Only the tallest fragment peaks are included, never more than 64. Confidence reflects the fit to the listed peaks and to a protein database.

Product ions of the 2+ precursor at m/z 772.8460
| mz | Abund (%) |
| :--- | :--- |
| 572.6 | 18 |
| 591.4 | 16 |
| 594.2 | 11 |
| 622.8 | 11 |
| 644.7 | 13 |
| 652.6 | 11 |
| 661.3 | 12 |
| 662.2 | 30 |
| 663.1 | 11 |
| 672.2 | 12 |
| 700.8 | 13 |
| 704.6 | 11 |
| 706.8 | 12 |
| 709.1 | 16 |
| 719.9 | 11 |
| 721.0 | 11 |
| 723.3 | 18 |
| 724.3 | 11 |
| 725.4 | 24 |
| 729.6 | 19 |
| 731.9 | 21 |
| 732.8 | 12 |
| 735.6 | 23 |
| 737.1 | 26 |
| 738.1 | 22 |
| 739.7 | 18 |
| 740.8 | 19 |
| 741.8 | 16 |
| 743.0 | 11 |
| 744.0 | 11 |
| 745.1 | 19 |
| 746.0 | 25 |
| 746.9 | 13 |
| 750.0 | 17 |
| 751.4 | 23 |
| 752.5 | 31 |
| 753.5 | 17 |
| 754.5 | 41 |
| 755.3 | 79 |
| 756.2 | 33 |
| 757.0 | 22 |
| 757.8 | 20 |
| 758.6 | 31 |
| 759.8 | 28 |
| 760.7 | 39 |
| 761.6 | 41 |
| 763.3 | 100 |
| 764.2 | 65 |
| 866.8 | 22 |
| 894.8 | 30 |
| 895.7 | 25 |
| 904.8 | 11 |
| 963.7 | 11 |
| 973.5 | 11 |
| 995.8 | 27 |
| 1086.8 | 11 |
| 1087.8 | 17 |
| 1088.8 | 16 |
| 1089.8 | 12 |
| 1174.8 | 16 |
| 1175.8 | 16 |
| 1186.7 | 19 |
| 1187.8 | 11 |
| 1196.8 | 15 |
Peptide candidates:
#1 SGGM[Oxidation]SNEMYNVIAR (0.50)
#2 SGGM[Oxidation]SNEMYNVLAR (0.50)
These differ only by I and L, which have the same mass.
Marked peaks (best match):
y5 572.6
y6 735.6
y7 866.8
b9 973.5
y8 995.8
b11 1186.7
b11+i 1187.8
y10 1196.8

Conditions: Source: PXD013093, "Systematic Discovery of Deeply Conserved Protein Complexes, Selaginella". Sample from Selaginella moellendorffii. Enzymatic digestion was performed using trypsin. The instrument in this experiment was Orbitrap Fusion Lumos. Fragment tolerance: 0.5 m/z.